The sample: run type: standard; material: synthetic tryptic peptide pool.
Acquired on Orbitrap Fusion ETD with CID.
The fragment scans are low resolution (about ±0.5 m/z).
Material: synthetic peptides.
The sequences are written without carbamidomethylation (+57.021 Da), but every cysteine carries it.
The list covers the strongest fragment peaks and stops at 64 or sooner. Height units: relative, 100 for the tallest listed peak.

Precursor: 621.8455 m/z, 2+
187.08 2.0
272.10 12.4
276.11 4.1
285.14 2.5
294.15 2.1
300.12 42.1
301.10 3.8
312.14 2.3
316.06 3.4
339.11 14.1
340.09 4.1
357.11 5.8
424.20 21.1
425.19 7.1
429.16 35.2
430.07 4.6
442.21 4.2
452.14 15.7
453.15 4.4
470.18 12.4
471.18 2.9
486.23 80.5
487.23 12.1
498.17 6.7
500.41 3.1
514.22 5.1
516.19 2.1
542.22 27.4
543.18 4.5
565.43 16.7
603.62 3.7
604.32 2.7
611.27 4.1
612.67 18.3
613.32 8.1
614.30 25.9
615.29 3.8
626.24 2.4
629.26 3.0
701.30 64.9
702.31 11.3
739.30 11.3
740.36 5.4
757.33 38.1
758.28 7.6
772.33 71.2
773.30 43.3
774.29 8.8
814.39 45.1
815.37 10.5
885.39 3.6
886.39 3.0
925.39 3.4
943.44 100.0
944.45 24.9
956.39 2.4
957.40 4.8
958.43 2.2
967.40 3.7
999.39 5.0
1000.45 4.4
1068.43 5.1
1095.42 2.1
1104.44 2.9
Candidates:
1) IWELSQPLTR | 0.99
Theoretical neutral mass: 1241.6768 Da
Precursor mass error: -0.3 ppm
Share of listed intensity explained: 68%
Backbone bonds with an ion: 8 of 9
Measured neutral mass: 1241.676 Da
Stretches of unproven order: P7-L8
Interpreted peaks: 272.10 = a(2), 276.11 = y(2), 300.12 = b(2), 429.16 = b(3), 430.07 = b(3)+i, 486.23 = y(4), 487.23 = y(4)+i, 514.22 = a(4), 542.22 = b(4), 543.18 = b(4)+i, 565.43 = y(9)(2+), 611.27 = b(5)-18, 612.67 = precursor-18(2+), 614.30 = y(5), 615.29 = y(5)+i, 629.26 = b(5), 701.30 = y(6), 702.31 = y(6)+i, 739.30 = b(6)-18, 757.33 = b(6), 758.28 = b(6)+i, 814.39 = y(7), 815.37 = y(7)+i, 925.39 = y(8)-18, 943.44 = y(8), 944.45 = y(8)+i, 967.40 = b(8), 1068.43 = b(9)